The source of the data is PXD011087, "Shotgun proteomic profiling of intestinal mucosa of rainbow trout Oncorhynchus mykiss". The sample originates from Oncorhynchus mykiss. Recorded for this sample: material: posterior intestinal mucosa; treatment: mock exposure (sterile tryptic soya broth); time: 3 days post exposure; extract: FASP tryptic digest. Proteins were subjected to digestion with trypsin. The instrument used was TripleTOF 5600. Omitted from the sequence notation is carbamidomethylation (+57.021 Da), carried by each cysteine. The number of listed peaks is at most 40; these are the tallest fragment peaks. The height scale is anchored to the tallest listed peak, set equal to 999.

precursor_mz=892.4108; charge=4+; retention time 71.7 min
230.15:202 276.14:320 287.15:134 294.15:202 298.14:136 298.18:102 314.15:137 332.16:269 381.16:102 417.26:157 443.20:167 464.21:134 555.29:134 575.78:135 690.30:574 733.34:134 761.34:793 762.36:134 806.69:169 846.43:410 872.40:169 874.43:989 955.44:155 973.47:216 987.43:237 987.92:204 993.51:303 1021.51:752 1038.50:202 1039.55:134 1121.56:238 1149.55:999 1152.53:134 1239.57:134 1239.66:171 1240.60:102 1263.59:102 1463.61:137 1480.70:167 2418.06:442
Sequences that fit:
1) FRCPEALFQPSFLGMESCGIHETTYNSIM[Oxidation]K 90%
Mods: oxidation on M29
Formula: C156H236N40O48S4
Precursor error: +0.1 ppm
Share of listed intensity explained: 75%
Bonds covered: 12 of 29
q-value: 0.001
Residues whose order the peaks leave open: F1-C3, P4-E5, P10-F12, G14-I20, H21-E22, T24-I28, M29-K30
Marked peaks:
- b9, 1149.55
- b7, 874.43
- b6, 761.34
- b8, 1021.51
- b5, 690.30
- y21, 2418.06
- a7, 846.43
- y2-H2O, 276.14
- a8, 993.51
- int. PSF, 332.16
- a9, 1121.56
- y17^2+, 987.43
- y8, 973.47
- y2, 294.15
- y21^3+, 806.69
- y7, 872.40
- b12, 1480.70
- y8-H2O, 955.44
- int. PSF-H2O, 314.15
- y10, 1239.57
- b2-NH3, 287.15
- b3, 464.21